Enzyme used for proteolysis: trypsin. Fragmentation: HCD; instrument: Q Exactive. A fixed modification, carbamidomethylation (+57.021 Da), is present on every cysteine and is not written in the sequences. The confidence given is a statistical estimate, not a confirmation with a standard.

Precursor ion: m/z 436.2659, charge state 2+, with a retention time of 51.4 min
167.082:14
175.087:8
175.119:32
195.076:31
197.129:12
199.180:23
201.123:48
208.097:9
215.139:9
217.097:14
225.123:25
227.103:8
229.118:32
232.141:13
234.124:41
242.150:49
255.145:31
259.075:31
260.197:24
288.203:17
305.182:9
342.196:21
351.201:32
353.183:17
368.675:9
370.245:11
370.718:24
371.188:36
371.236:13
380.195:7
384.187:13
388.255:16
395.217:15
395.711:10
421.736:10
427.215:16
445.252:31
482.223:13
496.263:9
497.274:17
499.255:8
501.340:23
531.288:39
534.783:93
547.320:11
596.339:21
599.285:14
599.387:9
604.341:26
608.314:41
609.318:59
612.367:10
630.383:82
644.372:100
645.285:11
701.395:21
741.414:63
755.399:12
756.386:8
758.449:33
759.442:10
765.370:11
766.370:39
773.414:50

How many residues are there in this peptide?
Its length is 7 residues.

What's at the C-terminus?
K (lysine).

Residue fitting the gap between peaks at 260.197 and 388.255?
It works out to 128.058, which fits glutamine (Q) (residue mass 128.059).

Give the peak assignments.
260.197 [y2+ +IK], 388.255 [y3+ +Q], 501.340 [y4+ +I], 630.383 [y5+ +E], 758.449 [y6+ +Q], 242.150 [b2+ +LQ], 371.188 [b3+ +E], 370.245 [y3-H2O+], 612.367 [y5-H2O+], 741.414 [y6-NH3+], 370.718 [y6-H2O++], 225.123 [b2-NH3+], 353.183 [b3-H2O+]

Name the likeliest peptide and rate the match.
- LQEIQIK, 99%

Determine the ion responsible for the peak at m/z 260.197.
m/z 260.197 is assigned as y2+, that is, the last 2 residues (IK), charge 1+.

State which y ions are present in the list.
y2, y3, y4, y5 and y6.